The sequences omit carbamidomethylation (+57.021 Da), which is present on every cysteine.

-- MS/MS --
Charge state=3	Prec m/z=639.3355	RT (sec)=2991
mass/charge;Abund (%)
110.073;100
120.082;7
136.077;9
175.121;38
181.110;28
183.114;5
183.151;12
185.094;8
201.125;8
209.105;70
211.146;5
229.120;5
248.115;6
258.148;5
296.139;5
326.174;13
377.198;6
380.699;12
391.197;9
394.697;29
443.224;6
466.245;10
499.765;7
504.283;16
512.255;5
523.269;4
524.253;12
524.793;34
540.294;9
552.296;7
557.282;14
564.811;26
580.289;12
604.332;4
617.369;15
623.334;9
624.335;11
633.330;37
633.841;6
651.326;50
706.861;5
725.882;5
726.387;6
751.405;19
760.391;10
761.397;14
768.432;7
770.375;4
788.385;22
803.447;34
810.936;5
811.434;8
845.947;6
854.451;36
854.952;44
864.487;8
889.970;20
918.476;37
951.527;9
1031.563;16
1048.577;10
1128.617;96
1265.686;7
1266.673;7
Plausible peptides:
  HASVAGQHPLDWLLTDR (confidence 0.99)
Modifications: none
Chemical formula: C85H130N26O25
Monoisotopic mass: 1914.9700 Da
Protein match: BMP/retinoic acid-inducible neural-specific protein 2 (BRINP2, Q9C0B6)
Organism: Homo sapiens
Precursor neutral mass: 1914.985 Da
Peak identities: H immonium at 110.073 | y9+ at 1128.617 | b2+ at 209.105 | b7+ at 651.326 | y15++ isotope at 854.952 | y1+ at 175.121 | y7+ at 918.476 | y15++ at 854.451 | y6+ at 803.447 | b8++ at 394.697 | a2+ at 181.110 | y9++ at 564.811 | b8+ at 788.385 | y16++ at 889.970 | y4+ at 504.283 | y8+ at 1031.563 | y5+ at 617.369 | b11++ at 557.282 | y13++ at 761.397 | int(PLD) at 326.174 | int(PL-CO) at 183.151 | y10-H2O++ at 624.335 | b5+ at 466.245 | a8+ at 760.391 | y3+ at 391.197 | a7+ at 623.334 | y14++ isotope at 811.434 | int(LD-CO) at 201.125 | y10+ at 1265.686 | b10++ at 499.765 | y15-NH3++ at 845.947 | b9++ at 443.224 | y12++ isotope at 726.387 | b4-H2O+ at 377.198 | b13++ at 706.861 | b3+ at 296.139 | y12++ at 725.882 | int(LD) at 229.120 | int(PL) at 211.146 | int(PLDW) at 512.255 | int(ASV) at 258.148 | y14++ at 810.936 | b6+ at 523.269 | b8-H2O+ at 770.375

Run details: The sample comes from Homo sapiens. Fragmentation mode: HCD.